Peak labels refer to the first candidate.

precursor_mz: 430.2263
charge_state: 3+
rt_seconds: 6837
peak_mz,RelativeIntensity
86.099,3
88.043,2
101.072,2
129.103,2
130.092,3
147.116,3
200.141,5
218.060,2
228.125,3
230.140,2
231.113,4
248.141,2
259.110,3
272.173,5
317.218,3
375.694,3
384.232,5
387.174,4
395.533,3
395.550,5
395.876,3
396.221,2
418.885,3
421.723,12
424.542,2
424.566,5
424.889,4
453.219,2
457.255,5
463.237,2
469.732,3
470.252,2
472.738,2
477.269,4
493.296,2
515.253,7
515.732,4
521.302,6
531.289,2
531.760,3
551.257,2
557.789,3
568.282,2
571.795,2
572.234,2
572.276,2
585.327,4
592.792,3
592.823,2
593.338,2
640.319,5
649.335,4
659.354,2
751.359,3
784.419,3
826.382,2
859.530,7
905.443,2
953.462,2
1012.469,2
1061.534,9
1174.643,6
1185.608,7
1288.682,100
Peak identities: 147.116 y1, 317.218 y3, 477.269 y4, 640.319 y5, 905.443 y7, 453.219 y7++, 1061.534 y8, 531.289 y8++, 1174.643 y9, 228.125 b2, 384.232 b3, 521.302 b4, 649.335 b5, 515.253 b8++, 571.795 b9++, 129.103 y1-H2O, 130.092 y1-NH3, 751.359 y6-NH3, 1012.469 b8-NH3, 200.141 a2, 424.542 parent-NH3+++, 1288.682 parent, 86.099 Imm-L/I, 101.072 Imm-Q
Top hit: NIRHQYC[Carbamidomethyl]GIK (prob. 99%)
PTMs: carbamidomethylation on C7; Molecular formula: C55H89N19O15S; Precursor mass error: +5.0 ppm; Share of listed intensity explained: 58%; Bond coverage: 9 of 9; Residues whose order the peaks leave open: none

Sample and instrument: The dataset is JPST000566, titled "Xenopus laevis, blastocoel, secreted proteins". Derived from Xenopus laevis. Protease for the digest: trypsin.